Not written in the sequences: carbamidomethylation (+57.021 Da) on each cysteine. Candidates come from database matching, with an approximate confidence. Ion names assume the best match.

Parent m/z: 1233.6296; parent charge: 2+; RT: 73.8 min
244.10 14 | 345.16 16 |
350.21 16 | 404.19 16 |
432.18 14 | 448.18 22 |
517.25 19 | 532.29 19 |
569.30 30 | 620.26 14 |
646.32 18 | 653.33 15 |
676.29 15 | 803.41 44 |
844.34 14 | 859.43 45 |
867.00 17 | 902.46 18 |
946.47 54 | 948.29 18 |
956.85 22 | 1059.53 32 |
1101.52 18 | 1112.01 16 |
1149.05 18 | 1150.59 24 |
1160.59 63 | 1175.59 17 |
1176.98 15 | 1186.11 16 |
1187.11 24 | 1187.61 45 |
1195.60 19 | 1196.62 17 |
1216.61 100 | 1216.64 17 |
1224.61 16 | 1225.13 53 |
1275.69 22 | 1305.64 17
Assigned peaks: {"859.43": "y(8)", "946.47": "y(9) +S", "1059.53": "y(10) +L", "1160.59": "y(11) +T", "1196.62": "y(22)-NH3++", "569.30": "b(6)-H2O", "803.41": "b(8)-H2O", "902.46": "b(9)-H2O", "1175.59": "b(11)-H2O", "1224.61": "parent-H2O++", "1225.13": "parent-NH3++"}
Assignment: GESTVLSFVSWLTLSGPEQSSVR - possible
Observed mass: 2465.245 Da

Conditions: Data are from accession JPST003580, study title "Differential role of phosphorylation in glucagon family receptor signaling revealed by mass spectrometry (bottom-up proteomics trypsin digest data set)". Species sampled: Homo sapiens. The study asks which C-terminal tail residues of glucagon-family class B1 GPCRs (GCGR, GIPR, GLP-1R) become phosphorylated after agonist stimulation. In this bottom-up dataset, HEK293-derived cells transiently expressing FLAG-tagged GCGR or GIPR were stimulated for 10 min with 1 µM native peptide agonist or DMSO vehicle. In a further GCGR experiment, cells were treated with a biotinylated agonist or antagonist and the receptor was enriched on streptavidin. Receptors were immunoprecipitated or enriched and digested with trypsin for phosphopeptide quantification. The sample: strain: FreeStyle 293-F; material: cells; treatment: vehicle (DMSO); time: 10 min. Proteolysis: trypsin.